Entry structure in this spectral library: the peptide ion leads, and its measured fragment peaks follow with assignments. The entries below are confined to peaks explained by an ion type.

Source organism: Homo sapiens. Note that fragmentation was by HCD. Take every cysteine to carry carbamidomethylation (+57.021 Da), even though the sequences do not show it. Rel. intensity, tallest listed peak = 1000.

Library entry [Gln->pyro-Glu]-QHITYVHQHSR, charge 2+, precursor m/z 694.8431
101.07; 64 Imm-Q
110.07; 228 Imm-H
112.09; 30 Imm-R-NH3
136.08; 68 Imm-Y
175.12; 169 y1
221.10; 241 a2
249.10; 1000 b2
262.15; 72 y2
266.12; 27 int HQ
334.19; 73 a3
362.18; 209 b3
399.21; 93 y3
445.22; 281 b4-H2O
463.23; 175 b4
477.27; 27 int ITYV
514.26; 49 y8(2+)
527.27; 128 y4
570.80; 25 y9(2+)
608.28; 119 b5-H2O
626.30; 60 b5
664.33; 374 y5
685.84; 24 parent-H2O(2+)
686.34; 33 parent-NH3(2+)
725.37; 33 b6
763.39; 221 y6
926.46; 231 y7
1027.50; 303 y8
1140.59; 85 y9
P(correct): 0.99

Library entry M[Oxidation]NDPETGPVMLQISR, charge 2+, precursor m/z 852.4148
175.12; 57 y1
185.09; 43 int DP-CO
213.09; 42 int DP
227.10; 49 int PE
262.09; 504 b2
262.15; 266 y2
313.12; 159 b3-CH4SO
327.13; 499 int NDP
359.10; 78 b3-H2O
360.09; 176 b3-NH3
375.24; 83 y3
377.11; 747 b3
385.17; 45 int PETG
503.30; 200 y4
603.21; 67 b5
616.38; 166 y5
664.36; 217 y12(2+)
704.26; 74 b6
721.88; 68 y13(2+)
747.42; 298 y6
943.55; 493 y8
1000.57; 724 y9
1101.62; 503 y10
1327.72; 1000 y12
1442.74; 160 y13
P(correct): 0.99

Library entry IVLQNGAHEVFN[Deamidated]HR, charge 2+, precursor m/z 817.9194
101.07; 34 Imm-Q
110.07; 183 Imm-H
120.08; 33 Imm-F
175.12; 281 y1
185.16; 151 a2
213.16; 191 b2
242.15; 77 int LQ
294.17; 49 y2-H2O
312.18; 1000 y2
326.24; 34 b3
341.22; 18 int VLQ
356.19; 39 int LQN
427.20; 54 y3
574.27; 38 y4
591.27; 32 y10(2+)
673.34; 17 y5
711.85; 65 y12(2+)
802.38; 16 y6
808.92; 34 parent-H2O(2+)
809.41; 37 parent-NH3(2+)
815.46; 62 b8-H2O
939.45; 41 y7
962.51; 48 b9
1061.57; 22 b10
1067.50; 40 y9
1181.54; 35 y10
1292.58; 15 y11-NH3
1323.65; 76 b12
P(correct): 0.99

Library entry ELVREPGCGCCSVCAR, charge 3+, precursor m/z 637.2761
133.04; 584 Imm-C(cam)
175.12; 311 y1
215.14; 546 a2
218.06; 88 int GC
225.12; 60 b2-H2O
243.13; 199 b2
246.16; 180 y2
286.15; 70 int RE
324.19; 93 b3-H2O
347.14; 56 int CSV
376.66; 57 y6(2+)
378.09; 62 int CGC
389.16; 194 y3-NH3
406.19; 557 y3
480.29; 169 b4-H2O
498.30; 108 b4
505.25; 325 y4
592.29; 901 y5
599.35; 117 a5
609.33; 432 b5-H2O
627.35; 158 b5
642.24; 112 y11(2+)
752.32; 1000 y6
763.41; 314 b7-H2O
781.42; 163 b7
784.81; 178 y13(2+)
834.35; 445 y14(2+)
912.35; 299 y7
969.37; 415 y8
980.46; 170 b9-H2O
P(correct): 0.99